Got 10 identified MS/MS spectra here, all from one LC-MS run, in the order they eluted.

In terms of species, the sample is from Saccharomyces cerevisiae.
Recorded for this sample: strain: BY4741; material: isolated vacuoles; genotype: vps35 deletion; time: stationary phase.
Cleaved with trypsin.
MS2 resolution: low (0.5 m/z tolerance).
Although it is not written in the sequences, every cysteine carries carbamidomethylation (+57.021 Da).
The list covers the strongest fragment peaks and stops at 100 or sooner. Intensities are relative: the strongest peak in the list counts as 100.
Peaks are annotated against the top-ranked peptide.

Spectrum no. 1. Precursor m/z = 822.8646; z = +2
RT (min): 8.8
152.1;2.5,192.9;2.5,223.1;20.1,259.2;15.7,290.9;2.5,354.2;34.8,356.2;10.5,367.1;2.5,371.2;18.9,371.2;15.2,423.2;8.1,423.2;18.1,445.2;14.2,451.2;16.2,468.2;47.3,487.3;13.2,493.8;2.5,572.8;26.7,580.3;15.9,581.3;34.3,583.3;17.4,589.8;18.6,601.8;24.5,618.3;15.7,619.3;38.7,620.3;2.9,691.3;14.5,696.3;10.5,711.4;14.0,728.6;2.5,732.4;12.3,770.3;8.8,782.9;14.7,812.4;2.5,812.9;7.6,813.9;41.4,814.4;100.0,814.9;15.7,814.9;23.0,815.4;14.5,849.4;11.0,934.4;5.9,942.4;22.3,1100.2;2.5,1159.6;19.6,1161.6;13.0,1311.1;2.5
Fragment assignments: 618.3 (y6) | 732.4 (y7) | 367.1 (y7++) | 934.4 (y9) | 1159.6 (y11) | 580.3 (y11++) | 371.2 (b3) | 583.3 (b5) | 711.4 (b6) | 354.2 (b3-NH3) | 813.9 (parent-H2O++)
Likeliest peptide: QELDPQSDNPSSEAK, high
Elemental formula: C66H105N19O30
Bonds covered: 6 of 14
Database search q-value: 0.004
From protein: Zinc finger transcription factor YRR1 (YRR1, Q12172)

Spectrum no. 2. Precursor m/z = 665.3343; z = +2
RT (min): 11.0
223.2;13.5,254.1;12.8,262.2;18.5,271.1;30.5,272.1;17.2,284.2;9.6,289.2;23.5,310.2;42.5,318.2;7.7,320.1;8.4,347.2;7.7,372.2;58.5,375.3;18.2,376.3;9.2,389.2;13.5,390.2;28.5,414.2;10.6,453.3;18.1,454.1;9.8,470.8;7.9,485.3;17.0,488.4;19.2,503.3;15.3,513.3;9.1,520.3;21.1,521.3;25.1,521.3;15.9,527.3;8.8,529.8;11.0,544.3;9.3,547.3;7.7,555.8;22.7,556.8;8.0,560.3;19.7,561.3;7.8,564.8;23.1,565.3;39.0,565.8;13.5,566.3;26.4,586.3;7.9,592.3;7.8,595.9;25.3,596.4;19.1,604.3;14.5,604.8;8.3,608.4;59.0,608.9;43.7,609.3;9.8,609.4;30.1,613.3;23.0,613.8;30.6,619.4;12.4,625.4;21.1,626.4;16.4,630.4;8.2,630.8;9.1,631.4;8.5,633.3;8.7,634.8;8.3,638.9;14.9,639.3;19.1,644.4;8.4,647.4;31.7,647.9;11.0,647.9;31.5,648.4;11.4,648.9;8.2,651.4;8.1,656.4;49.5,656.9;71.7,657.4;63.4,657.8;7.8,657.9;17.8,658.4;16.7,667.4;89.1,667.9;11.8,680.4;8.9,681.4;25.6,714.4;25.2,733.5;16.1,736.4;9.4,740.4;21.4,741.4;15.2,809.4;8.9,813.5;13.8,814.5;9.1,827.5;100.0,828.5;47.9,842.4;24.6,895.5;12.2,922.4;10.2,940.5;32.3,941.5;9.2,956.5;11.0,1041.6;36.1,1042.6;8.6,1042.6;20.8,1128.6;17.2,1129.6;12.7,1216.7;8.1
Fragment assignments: 262.2 (y2) | 375.3 (y3) | 488.4 (y4) | 625.4 (y5) | 740.4 (y6) | 827.5 (y7) | 414.2 (y7++) | 940.5 (y8) | 470.8 (y8++) | 1041.6 (y9) | 521.3 (y9++) | 1128.6 (y10) | 564.8 (y10++) | 289.2 (b3) | 390.2 (b4) | 503.3 (b5) | 842.4 (b8) | 592.3 (b11++) | 809.4 (y7-H2O) | 271.1 (b3-H2O) | 372.2 (b4-H2O) | 485.3 (b5-H2O) | 608.4 (y11++ or y5-NH3) | 656.4 (parent-H2O++) | 828.5 (y7 iso1) | 941.5 (y8 iso1) | 1042.6 (y9 iso1) | 1129.6 (y10 iso1)
Likeliest peptide: NSSTLSDHIIDK, very high
Elemental formula: C55H92N16O22
Bonds covered: 10 of 11
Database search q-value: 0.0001
From protein: Autophagy-related protein 39 (ATG39, Q06159)

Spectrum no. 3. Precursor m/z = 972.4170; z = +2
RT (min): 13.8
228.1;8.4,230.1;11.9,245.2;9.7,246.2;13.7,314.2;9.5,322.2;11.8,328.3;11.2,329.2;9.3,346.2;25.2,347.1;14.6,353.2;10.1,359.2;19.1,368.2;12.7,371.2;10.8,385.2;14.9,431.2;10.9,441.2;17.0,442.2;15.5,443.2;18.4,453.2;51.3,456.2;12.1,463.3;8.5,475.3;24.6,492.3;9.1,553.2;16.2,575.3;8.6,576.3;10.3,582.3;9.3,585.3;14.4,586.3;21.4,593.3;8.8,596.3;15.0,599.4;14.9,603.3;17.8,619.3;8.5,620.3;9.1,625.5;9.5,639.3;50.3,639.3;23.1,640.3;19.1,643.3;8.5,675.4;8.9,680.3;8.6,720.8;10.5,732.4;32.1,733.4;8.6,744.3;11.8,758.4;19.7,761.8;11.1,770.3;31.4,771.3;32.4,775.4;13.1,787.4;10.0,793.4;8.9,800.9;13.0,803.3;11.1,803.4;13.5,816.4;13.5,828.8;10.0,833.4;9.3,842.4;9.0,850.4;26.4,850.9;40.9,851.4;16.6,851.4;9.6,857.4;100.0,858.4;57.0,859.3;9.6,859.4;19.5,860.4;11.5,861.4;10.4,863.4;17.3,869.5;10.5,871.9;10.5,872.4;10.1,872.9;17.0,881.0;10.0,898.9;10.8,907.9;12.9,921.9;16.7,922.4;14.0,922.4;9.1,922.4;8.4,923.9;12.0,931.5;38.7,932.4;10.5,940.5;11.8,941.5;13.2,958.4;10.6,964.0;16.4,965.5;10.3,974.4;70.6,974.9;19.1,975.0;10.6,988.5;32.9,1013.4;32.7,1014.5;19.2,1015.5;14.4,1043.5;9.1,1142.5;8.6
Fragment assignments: 322.2 (y2) | 453.2 (y3) | 582.3 (y4) | 639.3 (y5) | 770.3 (y6) | 857.4 (y7) | 1013.4 (y9) | 245.2 (b2) | 346.2 (b3) | 475.3 (b4) | 603.3 (b5) | 732.4 (b6) | 803.4 (b7) | 931.5 (b8) | 988.5 (b9) | 328.3 (b3-H2O) | 585.3 (b5-H2O) | 586.3 (b5-NH3) | 575.3 (a5) | 775.4 (a7) | 733.4 (b6 iso1) | 858.4 (y7 iso1) | 932.4 (b8 iso1) | 1014.5 (y9 iso1)
Likeliest peptide: IMTEQEAQGVSMGEMM[+15.9949]R, high or IMTEQEAQGVSMGEM[+15.9949]MR, very low
Localization is not certain.
Elemental formula: C76H130N22O29S4
Bonds covered: 14 of 16
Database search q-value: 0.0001
From protein: Polyamine transporter 3 (TPO3, Q06451)

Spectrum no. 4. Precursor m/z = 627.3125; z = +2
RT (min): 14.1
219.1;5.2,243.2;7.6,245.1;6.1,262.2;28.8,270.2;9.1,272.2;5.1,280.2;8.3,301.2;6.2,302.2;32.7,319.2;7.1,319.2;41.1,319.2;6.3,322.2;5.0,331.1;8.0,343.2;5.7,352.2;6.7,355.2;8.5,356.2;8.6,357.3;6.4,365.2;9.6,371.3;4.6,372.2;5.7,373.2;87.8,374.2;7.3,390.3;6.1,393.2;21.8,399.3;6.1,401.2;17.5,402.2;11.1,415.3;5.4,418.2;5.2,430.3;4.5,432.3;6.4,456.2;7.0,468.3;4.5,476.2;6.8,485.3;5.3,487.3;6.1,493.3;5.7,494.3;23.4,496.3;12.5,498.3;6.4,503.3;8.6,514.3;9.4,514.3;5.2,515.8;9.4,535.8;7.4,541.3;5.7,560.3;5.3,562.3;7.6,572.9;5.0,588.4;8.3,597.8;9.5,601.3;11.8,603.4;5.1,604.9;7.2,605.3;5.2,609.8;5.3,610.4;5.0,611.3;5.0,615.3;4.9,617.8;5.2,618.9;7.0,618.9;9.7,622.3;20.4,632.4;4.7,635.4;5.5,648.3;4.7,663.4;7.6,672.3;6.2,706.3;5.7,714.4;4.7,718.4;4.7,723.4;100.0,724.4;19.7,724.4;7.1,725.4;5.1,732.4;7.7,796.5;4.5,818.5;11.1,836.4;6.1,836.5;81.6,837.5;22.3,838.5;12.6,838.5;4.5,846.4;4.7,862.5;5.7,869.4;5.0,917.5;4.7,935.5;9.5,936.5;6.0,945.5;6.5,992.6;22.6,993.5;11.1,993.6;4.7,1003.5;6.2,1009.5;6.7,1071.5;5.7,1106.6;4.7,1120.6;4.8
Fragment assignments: 393.2 (y3) | 494.3 (y4) | 622.3 (y5) | 723.4 (y6) | 836.5 (y7) | 935.5 (y8) | 992.6 (y9) | 1106.6 (y10) | 262.2 (b2) | 319.2 (b3) | 418.2 (b4) | 632.4 (b6) | 476.2 (y4-H2O) | 605.3 (y5-NH3) | 818.5 (y7-H2O) | 917.5 (y8-H2O) | 245.1 (b2-NH3) | 301.2 (b3-H2O) | 302.2 (b3-NH3) | 401.2 (b4-NH3) | 514.3 (b5-NH3) | 615.3 (b6-NH3) | 390.3 (a4) | 503.3 (a5) | 724.4 (y6 iso1) | 837.5 (y7 iso1) | 936.5 (y8 iso1) | 993.5 (y9 iso1)
Likeliest peptide: FNGVLTQTDMK, very high
Elemental formula: C54H88N14O18S
Bonds covered: 8 of 10
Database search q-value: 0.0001
From protein: Lipid droplet hydrolase 1 (LDH1, P38139)

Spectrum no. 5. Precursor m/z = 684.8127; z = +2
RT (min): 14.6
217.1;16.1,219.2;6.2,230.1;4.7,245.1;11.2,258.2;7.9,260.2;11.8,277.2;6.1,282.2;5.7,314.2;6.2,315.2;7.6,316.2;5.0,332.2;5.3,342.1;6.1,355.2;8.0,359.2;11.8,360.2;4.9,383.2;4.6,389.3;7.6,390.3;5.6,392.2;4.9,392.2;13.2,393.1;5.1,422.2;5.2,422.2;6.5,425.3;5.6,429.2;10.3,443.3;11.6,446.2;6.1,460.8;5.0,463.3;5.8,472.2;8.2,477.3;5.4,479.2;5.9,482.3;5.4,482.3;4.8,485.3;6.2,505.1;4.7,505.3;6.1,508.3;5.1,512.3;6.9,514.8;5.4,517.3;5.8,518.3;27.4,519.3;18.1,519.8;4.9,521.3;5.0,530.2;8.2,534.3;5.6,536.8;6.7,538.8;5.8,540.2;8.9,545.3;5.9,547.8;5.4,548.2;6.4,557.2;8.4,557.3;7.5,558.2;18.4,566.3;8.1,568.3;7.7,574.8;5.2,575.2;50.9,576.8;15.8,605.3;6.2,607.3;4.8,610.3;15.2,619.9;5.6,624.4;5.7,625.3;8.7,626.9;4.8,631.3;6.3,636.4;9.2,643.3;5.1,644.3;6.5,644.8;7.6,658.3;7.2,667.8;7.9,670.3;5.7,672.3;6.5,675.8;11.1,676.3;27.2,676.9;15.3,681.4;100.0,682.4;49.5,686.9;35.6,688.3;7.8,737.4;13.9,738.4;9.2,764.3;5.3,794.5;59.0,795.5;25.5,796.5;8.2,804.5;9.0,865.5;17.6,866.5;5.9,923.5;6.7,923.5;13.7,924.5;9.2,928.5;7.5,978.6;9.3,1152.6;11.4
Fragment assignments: 260.2 (y2) | 389.3 (y3) | 518.3 (y4) | 681.4 (y5) | 794.5 (y6) | 923.5 (y7) | 1152.6 (y9) | 576.8 (y9++) | 217.1 (b2) | 332.2 (b3) | 446.2 (b4) | 575.2 (b5) | 688.3 (b6) | 314.2 (b3-H2O) | 429.2 (b4-NH3) | 557.2 (b5-H2O) | 558.2 (b5-NH3) | 670.3 (b6-H2O) | 675.8 (parent-H2O++) | 682.4 (y5 iso1) | 795.5 (y6 iso1) | 924.5 (y7 iso1)
Likeliest peptide: SEDNEIYEELK, very high
Elemental formula: C58H89N13O25
Bonds covered: 8 of 10
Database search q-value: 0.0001
From protein: Protein NSG2 (NSG2, P53898)

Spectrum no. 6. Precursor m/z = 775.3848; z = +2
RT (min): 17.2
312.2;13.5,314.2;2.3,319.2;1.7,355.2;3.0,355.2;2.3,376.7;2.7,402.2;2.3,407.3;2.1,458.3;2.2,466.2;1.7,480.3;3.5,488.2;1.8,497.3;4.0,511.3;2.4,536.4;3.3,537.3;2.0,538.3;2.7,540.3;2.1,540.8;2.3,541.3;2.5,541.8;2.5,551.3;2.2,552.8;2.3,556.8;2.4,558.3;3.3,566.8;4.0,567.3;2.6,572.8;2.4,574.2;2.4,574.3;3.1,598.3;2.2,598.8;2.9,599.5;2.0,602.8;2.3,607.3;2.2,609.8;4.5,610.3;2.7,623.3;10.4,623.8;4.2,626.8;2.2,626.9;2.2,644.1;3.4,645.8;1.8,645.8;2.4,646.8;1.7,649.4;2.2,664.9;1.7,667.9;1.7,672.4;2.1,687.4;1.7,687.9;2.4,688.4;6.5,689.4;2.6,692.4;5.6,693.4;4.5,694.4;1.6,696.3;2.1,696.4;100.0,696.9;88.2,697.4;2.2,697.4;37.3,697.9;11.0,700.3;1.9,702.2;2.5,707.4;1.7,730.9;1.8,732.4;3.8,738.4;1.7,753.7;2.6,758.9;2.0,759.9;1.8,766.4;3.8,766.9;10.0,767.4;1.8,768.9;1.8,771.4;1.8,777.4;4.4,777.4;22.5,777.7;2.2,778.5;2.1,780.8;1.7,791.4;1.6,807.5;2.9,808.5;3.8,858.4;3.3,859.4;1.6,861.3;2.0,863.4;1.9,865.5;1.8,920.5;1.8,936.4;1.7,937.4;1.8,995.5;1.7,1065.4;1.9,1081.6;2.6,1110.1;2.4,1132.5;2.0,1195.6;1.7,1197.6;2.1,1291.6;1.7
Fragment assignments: 407.3 (y3) | 536.4 (y4) | 692.4 (y5) | 807.5 (y6) | 696.4 (y11++) | 355.2 (b4) | 858.4 (b8) | 859.4 (b8 iso1)
Likeliest peptide: SAPVDSWDREFLK, high
Elemental formula: C70H104N18O22
Bonds covered: 6 of 12
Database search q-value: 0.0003
From protein: Suppressor of kinetochore protein 1 (SKP1, P52286)

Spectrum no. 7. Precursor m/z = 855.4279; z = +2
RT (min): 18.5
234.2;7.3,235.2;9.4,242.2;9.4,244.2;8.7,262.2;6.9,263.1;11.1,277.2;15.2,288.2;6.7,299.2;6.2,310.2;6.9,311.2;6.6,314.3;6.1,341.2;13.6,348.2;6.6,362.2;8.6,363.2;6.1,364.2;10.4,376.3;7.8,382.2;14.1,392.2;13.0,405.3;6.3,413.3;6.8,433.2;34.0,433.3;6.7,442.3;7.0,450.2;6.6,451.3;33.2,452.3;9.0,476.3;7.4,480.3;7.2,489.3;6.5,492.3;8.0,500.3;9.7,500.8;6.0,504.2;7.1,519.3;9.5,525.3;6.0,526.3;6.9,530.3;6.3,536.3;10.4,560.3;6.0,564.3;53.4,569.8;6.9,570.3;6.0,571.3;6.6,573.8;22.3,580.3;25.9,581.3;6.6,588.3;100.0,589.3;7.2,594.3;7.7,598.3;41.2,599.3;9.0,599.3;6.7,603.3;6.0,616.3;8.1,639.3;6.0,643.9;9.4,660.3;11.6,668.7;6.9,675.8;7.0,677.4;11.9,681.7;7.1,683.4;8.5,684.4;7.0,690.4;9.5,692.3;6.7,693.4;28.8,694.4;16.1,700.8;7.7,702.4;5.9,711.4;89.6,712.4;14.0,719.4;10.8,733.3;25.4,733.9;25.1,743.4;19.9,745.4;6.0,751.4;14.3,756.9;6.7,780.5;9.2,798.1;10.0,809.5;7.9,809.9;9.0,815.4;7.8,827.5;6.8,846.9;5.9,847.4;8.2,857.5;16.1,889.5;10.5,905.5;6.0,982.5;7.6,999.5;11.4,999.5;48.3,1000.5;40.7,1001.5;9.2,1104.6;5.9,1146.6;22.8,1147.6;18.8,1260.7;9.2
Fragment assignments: 588.3 (y5) | 999.5 (y9) | 500.3 (y9++) | 1146.6 (y10) | 573.8 (y10++) | 288.2 (b3) | 451.3 (b4) | 564.3 (b5) | 711.4 (b6) | 570.3 (y5-H2O) | 571.3 (y5-NH3) | 982.5 (y9-NH3) | 433.2 (b4-H2O) | 693.4 (b6-H2O) | 905.5 (b8-NH3) | 1104.6 (b10-H2O) | 536.3 (a5) | 780.5 (a7) | 683.4 (a6 or y6-H2O) | 452.3 (b4 iso1) | 589.3 (y5 iso1) | 694.4 (b6-H2O iso1) | 712.4 (b6 iso1) | 1147.6 (y10 iso1)
Likeliest peptide: ISSYLFPNSIPNSDR, high
Elemental formula: C76H116N20O25
Bonds covered: 5 of 14
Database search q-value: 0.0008
From protein: Glutamine sensor PIB2 (PIB2, P53191)

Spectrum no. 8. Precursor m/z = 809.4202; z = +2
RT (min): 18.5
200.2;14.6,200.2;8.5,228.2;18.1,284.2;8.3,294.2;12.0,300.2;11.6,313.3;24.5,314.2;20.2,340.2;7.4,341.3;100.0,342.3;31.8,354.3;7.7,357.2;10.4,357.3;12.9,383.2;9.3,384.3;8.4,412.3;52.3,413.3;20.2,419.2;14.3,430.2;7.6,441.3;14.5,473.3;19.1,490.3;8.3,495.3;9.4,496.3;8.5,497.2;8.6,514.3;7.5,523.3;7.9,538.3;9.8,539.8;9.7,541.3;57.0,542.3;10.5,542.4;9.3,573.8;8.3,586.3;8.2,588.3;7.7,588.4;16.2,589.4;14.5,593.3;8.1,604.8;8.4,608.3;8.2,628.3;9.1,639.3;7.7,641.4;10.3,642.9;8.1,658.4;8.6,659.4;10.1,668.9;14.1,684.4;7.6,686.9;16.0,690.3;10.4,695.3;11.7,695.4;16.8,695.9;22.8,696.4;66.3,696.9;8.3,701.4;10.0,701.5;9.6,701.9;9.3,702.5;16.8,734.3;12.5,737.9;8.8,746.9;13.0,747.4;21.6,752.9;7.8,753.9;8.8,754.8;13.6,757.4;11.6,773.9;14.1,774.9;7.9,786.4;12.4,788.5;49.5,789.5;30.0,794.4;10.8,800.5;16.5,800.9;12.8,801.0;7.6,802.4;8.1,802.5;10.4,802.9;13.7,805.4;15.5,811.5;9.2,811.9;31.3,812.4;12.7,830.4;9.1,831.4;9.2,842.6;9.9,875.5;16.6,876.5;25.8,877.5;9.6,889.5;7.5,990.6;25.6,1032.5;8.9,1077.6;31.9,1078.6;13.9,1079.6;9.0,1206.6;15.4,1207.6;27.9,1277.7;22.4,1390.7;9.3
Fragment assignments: 875.5 (y7) | 990.6 (y8) | 1077.6 (y9) | 1277.7 (y11) | 639.3 (y11++) | 1390.7 (y12) | 695.9 (y12++) | 752.9 (y13++) | 228.2 (b2) | 341.3 (b3) | 541.3 (b5) | 523.3 (b5-H2O) | 200.2 (a2) | 313.3 (a3) | 800.5 (parent-H2O++) | 542.3 (b5 iso1) | 1078.6 (y9 iso1)
Likeliest peptide: LNILSSDWSRNQGK, high
Elemental formula: C69H112N22O23
Bonds covered: 6 of 13
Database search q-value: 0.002
From protein: APC/C activator protein CDC20 (CDC20, P26309)

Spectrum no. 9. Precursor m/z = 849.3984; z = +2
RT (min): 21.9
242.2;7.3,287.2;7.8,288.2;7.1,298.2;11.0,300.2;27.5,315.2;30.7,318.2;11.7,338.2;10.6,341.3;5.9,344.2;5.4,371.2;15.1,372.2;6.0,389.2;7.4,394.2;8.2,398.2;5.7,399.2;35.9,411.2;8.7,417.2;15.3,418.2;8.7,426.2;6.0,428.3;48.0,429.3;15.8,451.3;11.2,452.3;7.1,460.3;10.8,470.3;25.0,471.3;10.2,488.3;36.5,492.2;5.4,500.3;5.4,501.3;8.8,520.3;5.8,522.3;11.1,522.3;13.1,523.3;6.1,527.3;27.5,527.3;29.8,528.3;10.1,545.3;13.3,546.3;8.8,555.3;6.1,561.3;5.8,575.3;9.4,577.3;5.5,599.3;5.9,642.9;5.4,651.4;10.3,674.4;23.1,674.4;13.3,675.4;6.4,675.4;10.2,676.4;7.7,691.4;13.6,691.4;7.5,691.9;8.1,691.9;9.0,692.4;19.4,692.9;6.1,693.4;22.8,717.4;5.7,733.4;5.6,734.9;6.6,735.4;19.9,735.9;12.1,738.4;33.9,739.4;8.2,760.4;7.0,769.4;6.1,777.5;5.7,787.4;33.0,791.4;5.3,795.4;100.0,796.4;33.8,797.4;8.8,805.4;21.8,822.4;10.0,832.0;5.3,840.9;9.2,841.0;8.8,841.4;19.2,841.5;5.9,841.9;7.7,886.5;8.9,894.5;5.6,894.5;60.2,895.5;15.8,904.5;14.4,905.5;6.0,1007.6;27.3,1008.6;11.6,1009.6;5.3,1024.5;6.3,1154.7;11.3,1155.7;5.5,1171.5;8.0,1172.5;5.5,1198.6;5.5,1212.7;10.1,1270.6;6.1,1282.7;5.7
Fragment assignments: 546.3 (y5) | 693.4 (y6) | 822.4 (y7) | 1024.5 (y9) | 1171.5 (y10) | 1270.6 (y11) | 692.4 (y12++) | 315.2 (b2) | 428.3 (b3) | 527.3 (b4) | 674.4 (b5) | 344.2 (y3-NH3) | 298.2 (b2-NH3) | 411.2 (b3-NH3) | 287.2 (a2) | 733.4 (a6) | 429.3 (b3 iso1) | 528.3 (b4 iso1) | 1172.5 (y10 iso1)
Likeliest peptide: WQLVFSDEFNAEGR, very high
Elemental formula: C77H108N20O24
Bonds covered: 7 of 13
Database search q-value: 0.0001
From protein: Beta-glucan synthesis-associated protein SKN1 (SKN1, P33336)

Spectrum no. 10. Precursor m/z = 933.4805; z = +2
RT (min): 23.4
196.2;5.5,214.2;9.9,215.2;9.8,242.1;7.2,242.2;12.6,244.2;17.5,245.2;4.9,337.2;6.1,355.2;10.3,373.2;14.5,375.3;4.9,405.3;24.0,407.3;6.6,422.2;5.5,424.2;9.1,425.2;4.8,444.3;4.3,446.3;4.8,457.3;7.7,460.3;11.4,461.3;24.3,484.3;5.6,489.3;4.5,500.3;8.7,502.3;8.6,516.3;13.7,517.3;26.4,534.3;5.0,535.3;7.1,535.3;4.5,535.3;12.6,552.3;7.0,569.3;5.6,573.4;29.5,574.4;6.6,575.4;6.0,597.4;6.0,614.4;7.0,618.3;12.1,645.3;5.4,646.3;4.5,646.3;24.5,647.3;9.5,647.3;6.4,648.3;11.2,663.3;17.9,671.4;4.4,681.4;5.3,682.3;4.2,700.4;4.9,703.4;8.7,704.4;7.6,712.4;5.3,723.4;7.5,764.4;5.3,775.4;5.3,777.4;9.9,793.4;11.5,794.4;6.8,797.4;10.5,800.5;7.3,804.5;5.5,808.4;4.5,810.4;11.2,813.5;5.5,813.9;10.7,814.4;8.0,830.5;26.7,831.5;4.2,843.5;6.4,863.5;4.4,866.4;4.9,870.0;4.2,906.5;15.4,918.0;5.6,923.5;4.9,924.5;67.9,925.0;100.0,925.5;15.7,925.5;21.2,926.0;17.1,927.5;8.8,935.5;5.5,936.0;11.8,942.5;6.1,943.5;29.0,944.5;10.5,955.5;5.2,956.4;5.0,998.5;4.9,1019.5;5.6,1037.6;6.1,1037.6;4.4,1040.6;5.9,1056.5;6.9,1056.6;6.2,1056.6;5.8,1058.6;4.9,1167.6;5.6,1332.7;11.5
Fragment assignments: 244.2 (y2) | 373.2 (y3) | 460.3 (y4) | 573.4 (y5) | 830.5 (y7) | 943.5 (y8) | 1056.5 (y9) | 1332.7 (y11) | 242.2 (b2) | 405.3 (b3) | 534.3 (b4) | 663.3 (b5) | 810.4 (b6) | 923.5 (b7) | 355.2 (y3-H2O) | 516.3 (b4-H2O) | 517.3 (b4-NH3) | 645.3 (b5-H2O) | 646.3 (b5-NH3) | 793.4 (b6-NH3) | 906.5 (b7-NH3) | 1019.5 (b8-NH3) | 214.2 (a2) | 924.5 (parent-H2O++) | 574.4 (y5 iso1) | 647.3 (b5-NH3 iso1) | 794.4 (b6-NH3 iso1) | 831.5 (y7 iso1) | 944.5 (y8 iso1)
Likeliest peptide: QLYEEFLLQEISEPK, very high
Elemental formula: C86H132N18O28
Bonds covered: 11 of 14
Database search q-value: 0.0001
From protein: Probable mannosyltransferase KTR4 (KTR4, P38131)